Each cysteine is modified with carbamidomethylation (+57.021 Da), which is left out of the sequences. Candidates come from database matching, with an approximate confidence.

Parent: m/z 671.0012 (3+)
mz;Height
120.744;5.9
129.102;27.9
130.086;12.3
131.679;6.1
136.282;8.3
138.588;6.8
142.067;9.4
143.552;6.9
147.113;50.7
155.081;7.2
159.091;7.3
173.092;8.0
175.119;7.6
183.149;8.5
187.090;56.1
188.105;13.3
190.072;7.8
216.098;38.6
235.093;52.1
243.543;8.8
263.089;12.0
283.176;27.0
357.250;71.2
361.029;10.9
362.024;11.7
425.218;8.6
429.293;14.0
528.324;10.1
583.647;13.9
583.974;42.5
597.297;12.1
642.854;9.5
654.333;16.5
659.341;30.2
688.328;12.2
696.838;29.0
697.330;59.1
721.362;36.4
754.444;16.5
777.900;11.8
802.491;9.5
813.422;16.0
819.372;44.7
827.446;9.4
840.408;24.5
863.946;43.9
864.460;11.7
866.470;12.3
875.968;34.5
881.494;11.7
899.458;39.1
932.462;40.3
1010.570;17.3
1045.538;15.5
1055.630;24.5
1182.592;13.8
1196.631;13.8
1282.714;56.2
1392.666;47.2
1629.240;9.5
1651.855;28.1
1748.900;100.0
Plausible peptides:
- MMPGGVNQWGAQGPKDPIK (strong, 90%)
Modified residues: none
Chemical formula: C88H139N25O25S2
Error: +0.1 ppm
Explained intensity: 35%
Bonds covered: 7 of 18
Observed mass: 2009.982 Da
Order taken from the database: G4-Q8, G10-Q12, G13-D16, P17-I18
Annotation: 129.102 y1-H2O, 130.086 y1-NH3, 147.113 y1, 159.091 imm W, 235.093 a2, 263.089 b2, 283.176 GPK internal, 357.250 y3, 654.333 y12-NH3^2, 754.444 y7, 819.372 b16-NH3^2, 1010.570 y10, 1196.631 y11, 1651.855 y16, 1748.900 y17

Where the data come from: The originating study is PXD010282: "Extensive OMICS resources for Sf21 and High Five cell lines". The study covers Spodoptera frugiperda and Trichoplusia ni. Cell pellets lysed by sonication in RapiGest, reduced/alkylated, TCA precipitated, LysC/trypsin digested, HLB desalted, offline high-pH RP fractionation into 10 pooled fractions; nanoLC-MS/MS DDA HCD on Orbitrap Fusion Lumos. The sample: strain: High Five; material: cells; extract: tryptic peptides, high pH reversed-phase prefractionated; method: MaxQuant Andromeda peak list, HCD FTMS. The proteins had been digested by trypsin. Fragment peaks have been charge-reduced to 1+ wherever their charge could be determined.